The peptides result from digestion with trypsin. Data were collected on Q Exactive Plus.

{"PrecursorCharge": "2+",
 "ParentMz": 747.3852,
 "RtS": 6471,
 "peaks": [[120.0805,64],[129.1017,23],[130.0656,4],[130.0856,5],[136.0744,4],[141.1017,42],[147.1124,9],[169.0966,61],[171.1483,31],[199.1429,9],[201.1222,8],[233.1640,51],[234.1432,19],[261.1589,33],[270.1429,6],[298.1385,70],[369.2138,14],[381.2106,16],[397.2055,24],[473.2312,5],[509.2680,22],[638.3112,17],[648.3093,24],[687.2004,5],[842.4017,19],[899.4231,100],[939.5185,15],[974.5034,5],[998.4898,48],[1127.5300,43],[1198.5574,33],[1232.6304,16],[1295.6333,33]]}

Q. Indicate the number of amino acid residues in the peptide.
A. It has 15 residues.

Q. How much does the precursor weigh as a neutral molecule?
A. Using (m/z − 1.00728) × 2, the mass is 1492.756 Da.

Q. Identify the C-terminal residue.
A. Lysine, i.e. K.

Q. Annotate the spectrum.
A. 147.1124 y1 +K, 234.1432 y2 +S, 381.2106 y3 +F, 509.2680 y5 +GA, 638.3112 y6 +E, 842.4017 y8 +GF, 899.4231 y9 +G, 998.4898 y10 +V, 1127.5300 y11 +E, 1198.5574 y12 +A, 648.3093 y13 2+ +P, 199.1429 b2 +VV, 129.1017 y1-H2O, 130.0856 y1-NH3, 171.1483 a2, 141.1017 internal PA-CO, 169.0966 internal PA, 298.1385 internal PAE, 397.2055 internal VPAE, 120.0805 imm F

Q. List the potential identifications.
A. VVPAEVGGFEGAFSK
Confidence: 99%
Other possibilities: none close

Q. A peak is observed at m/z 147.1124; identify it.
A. The peak at m/z 147.1124 belongs to y1, i.e. the last residue (K), charge 1+.